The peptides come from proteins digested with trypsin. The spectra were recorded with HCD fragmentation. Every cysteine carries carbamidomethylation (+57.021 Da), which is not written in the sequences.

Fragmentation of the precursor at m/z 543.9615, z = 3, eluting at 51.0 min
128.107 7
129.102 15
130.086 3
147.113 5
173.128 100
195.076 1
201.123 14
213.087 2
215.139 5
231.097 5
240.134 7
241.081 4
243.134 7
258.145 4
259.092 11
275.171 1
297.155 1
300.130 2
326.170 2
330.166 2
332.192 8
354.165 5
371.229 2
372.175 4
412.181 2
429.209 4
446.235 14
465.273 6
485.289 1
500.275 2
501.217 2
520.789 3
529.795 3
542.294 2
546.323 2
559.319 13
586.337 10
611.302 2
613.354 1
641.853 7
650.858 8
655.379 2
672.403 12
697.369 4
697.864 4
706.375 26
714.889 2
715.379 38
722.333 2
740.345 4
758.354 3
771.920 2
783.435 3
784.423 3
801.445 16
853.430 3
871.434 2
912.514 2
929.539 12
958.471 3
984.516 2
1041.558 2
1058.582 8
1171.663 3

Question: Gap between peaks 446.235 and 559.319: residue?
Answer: The distance between the peaks is 113.084, which fits the residue mass of leucine or isoleucine (L/I), 113.084.

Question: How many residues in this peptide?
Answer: Its length is 14 residues.

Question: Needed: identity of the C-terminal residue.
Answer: Lysine, written K.

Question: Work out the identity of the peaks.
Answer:
147.113  y1 +K
275.171  y2 +Q
332.192  y3 +G
446.235  y4 +N
559.319  y5 +L
672.403  y6 +L
801.445  y7 +E
929.539  y8 +K
465.273  y8²⁺
1058.582  y9 +E
529.795  y9²⁺
1171.663  y10 +L
586.337  y10²⁺
650.858  y11²⁺ +Q(+0.98)
715.379  y12²⁺ +E
771.920  y13²⁺ +I
201.123  b2 +SI
330.166  b3 +E
958.471  b8
129.102  y1-H2O
130.086  y1-NH3
258.145  y2-NH3
429.209  y4-NH3
542.294  y5-NH3
655.379  y6-NH3
783.435  y7-H2O
784.423  y7-NH3
912.514  y8-NH3
1041.558  y9-NH3
520.789  y9-H2O²⁺
641.853  y11-H2O²⁺
706.375  y12-H2O²⁺
173.128  a2
215.139  internal-IE-CO
231.097  internal-EQ(+0.98)-CO
241.081  internal-EQ(+0.98)-H2O
243.134  internal-IE
259.092  internal-EQ(+0.98)
300.130  internal-NGQ
354.165  internal-IEQ(+0.98)-H2O
371.229  internal-LEK
372.175  internal-IEQ(+0.98)
501.217  internal-EQ(+0.98)LE

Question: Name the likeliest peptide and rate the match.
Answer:
1. SIEQ(+0.98)LEKELLNGQK [0.99]

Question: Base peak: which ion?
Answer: m/z: 173.128 | Ion: a2 | Description: the first 2 residues (SI), charge 1+, minus CO

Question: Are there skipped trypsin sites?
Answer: 1 missed: after K7.

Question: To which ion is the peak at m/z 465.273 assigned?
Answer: You are looking at y8²⁺ at m/z 465.273, which corresponds to the last 8 residues (KELLNGQK), charge 2+.